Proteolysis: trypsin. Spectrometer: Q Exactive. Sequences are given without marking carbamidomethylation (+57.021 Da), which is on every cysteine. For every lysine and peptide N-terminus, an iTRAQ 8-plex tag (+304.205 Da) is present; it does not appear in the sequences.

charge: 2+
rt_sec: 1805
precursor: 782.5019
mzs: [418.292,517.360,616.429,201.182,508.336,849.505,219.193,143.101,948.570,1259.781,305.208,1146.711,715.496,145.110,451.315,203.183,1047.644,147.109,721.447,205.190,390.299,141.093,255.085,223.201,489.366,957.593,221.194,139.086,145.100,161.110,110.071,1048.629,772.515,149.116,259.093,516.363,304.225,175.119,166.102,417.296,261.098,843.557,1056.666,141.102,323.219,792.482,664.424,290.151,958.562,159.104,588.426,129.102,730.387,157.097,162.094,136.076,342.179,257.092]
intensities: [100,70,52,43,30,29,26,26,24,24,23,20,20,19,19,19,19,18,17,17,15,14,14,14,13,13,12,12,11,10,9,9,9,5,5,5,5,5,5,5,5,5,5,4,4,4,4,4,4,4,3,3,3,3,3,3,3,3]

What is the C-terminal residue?
K, lysine.

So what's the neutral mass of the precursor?
The m/z less the proton mass (1.00728), all multiplied by 2, is 1562.989 Da.

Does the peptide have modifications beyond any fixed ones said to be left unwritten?
The answer is no.

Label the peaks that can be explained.
451.315 y1
508.336 y2
664.424 y4
721.447 y5
792.482 y6
849.505 y7
948.570 y8
1047.644 y9
1146.711 y10
418.292 b1
517.360 b2
616.429 b3
715.496 b4
772.515 b5
843.557 b6
957.593 b8
1056.666 b9
390.299 a1
489.366 a2
129.102 internal-VG-CO
157.097 internal-VG
305.208 whole tag

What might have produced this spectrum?
LVVVGAGGVGK [very high]

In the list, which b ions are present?
b1, b2, b3, b4, b5, b6, b8 and b9.

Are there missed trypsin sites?
Missed cleavages: none.

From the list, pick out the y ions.
y1, y2, y4, y5, y6, y7, y8, y9 and y10.